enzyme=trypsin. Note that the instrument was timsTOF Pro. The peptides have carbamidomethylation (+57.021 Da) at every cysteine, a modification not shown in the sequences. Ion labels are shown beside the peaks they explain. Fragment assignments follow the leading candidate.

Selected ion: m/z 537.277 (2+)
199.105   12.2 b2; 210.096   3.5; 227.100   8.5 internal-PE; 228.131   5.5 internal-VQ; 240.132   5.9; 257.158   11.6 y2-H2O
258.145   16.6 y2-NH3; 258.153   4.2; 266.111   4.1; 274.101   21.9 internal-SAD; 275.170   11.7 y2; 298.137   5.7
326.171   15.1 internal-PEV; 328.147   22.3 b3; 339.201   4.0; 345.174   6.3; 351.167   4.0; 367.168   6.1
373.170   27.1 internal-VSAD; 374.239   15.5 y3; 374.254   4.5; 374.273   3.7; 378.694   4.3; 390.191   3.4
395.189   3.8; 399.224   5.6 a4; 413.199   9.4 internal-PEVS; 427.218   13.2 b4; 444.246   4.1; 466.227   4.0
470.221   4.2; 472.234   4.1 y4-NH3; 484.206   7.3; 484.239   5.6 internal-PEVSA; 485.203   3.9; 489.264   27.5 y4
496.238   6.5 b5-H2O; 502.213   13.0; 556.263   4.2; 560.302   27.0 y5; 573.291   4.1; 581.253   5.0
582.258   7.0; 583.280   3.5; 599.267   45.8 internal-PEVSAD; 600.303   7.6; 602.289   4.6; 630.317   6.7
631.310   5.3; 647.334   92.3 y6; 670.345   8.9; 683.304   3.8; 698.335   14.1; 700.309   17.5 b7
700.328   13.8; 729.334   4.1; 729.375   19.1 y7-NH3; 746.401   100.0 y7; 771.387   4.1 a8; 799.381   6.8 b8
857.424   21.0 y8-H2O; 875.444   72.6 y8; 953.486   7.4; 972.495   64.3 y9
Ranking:
- TPEVSADVQK (prob. 99%)
PTMs: none | Molecular formula: C45H76N12O18 | Explained intensity: 78% | Neutral mass: 1072.539 Da | Residues the ladder does not order: Q9-K10